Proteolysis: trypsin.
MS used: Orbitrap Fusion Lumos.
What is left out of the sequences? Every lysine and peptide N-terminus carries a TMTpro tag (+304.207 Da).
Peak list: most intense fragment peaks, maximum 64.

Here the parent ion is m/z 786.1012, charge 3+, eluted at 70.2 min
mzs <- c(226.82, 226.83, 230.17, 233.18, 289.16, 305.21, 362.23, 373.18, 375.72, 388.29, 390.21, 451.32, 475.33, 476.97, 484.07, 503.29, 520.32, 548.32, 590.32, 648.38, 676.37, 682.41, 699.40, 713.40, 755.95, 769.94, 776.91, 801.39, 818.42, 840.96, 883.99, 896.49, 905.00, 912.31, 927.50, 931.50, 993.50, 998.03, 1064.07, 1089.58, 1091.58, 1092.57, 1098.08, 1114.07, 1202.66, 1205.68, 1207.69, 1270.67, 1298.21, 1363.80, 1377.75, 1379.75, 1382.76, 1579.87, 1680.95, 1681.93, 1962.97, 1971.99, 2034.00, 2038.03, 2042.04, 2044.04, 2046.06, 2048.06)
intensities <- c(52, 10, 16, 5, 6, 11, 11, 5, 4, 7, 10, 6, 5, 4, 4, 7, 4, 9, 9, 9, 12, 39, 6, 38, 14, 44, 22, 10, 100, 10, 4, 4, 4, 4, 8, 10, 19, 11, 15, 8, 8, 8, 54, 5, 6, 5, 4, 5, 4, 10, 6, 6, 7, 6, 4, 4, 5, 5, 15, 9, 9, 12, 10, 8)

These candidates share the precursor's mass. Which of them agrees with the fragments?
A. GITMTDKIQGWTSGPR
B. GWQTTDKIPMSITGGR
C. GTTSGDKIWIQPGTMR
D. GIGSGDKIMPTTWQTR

B: GWQTTDKIPMSITGGR. How many b and y ions match? 4 for A, 22 for B, 3 for C and 6 for D.

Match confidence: 99%
Matched peaks:
mz,ion
289.16,y3
305.21,tag ion
362.23,b1
373.18,y4-17
390.21,y4
503.29,y5
520.32,a2
548.32,b2
590.32,y6
648.38,a3
676.37,b3
682.41,y10^2+
713.40,b7^2+
769.94,b8^2+
801.39,y8-17
818.42,y8
840.96,y13^2+
883.99,b10^2+
896.49,y14-17^2+
905.00,y14^2+
927.50,b11^2+
931.50,y9
993.50,b6
998.03,y15^2+
1091.58,b15^2+
1363.80,y10
1579.87,y12
1680.95,y13